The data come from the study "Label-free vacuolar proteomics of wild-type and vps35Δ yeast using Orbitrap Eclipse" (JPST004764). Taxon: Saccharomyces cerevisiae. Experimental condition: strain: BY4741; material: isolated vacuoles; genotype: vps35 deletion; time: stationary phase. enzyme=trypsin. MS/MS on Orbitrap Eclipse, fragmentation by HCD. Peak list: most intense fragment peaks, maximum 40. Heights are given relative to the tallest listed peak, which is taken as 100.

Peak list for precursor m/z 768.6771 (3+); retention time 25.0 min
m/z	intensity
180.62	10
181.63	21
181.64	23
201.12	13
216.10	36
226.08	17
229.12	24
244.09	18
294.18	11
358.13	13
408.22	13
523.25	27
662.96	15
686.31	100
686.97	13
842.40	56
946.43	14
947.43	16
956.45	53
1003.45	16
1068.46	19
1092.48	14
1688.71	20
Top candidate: NENNKPSYTGNENGVYDNFK
P(correct): 0.90
Close rivals: nothing close
PTMs: none
Chemical formula: C98H142N28O37
Calculated monoisotopic mass: 2303.0091 Da
Mass error: +0.2 ppm
Matched intensity: 68%
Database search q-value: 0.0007
Taxon: Saccharomyces cerevisiae
Neutral mass: 2303.009 Da
Assignments:
* 216.10 = a2+
* 226.08 = b2-H2O+
* 244.09 = b2+
* 294.18 = y2+
* 358.13 = b3+
* 408.22 = y3+
* 523.25 = y4+
* 686.31 = y5+
* 842.40 = y7+
* 947.43 = b8+
* 956.45 = y8+
* 1068.46 = y9-NH3+